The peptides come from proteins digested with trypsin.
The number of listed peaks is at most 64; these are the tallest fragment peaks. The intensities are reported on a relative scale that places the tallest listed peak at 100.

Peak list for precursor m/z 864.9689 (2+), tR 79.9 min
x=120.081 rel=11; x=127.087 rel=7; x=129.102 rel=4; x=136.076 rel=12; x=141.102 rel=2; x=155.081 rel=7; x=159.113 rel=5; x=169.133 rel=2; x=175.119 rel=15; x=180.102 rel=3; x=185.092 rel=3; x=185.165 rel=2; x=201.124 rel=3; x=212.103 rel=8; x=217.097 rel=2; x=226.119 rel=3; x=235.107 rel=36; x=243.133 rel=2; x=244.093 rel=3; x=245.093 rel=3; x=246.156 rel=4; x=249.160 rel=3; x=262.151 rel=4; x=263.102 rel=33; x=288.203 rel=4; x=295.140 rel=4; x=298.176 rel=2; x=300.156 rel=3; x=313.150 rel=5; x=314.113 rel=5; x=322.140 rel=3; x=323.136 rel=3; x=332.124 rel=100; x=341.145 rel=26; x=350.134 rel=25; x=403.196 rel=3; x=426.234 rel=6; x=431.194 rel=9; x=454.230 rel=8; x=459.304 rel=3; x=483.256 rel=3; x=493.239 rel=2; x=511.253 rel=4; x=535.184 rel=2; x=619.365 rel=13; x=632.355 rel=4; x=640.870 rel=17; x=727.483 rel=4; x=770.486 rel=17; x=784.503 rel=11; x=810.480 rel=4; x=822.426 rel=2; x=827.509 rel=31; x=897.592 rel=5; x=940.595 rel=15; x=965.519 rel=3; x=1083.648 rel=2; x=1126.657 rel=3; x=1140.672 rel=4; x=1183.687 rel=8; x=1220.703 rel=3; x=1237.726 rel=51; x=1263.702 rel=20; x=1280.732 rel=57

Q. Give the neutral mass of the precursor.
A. 1727.923 Da, from (m/z − 1.00728) × 2.

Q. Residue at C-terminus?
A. Arginine, R.

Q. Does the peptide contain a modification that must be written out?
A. Yep: carbamylation on K14.

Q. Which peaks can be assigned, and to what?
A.
332.124,b3-H2O
1280.732,y12
235.107,a2
263.102,b2
827.509,y7
341.145,int(PGGE)
350.134,b3
1263.702,y12-NH3
640.870,y12++
770.486,y6
175.119,y1
940.595,y8
120.081,immonium F
431.194,b4-H2O
454.230,int(PGGEL)
1183.687,y11
212.103,int(PGG)
127.087,int(PG-CO)
155.081,int(PG)
511.253,int(PGGELG)
632.355,y12-NH3++
810.480,y7-NH3
288.203,y2
245.093,b2-H2O
1126.657,y10
459.304,y3
244.093,int(GGE)
322.140,a3
300.156,int(GEL)
243.133,int(EL)

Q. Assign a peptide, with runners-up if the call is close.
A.
1) DFSVPGGELGPTLK[Carbamyl]LR - 0.90

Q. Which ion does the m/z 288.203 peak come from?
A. At m/z 288.203: y2, corresponding to the last 2 residues (LR), charge 1+.

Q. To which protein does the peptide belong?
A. AMP dependent ligase (PTSG_05408, F2UAC6, Salpingoeca rosetta), residues 612 to 627.

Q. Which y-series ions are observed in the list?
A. y1, y2, y3, y6, y7, y8, y10, y11 and y12.

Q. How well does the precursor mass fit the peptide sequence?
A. m/z calculated: 864.9676. Resulting error: +1.5 ppm.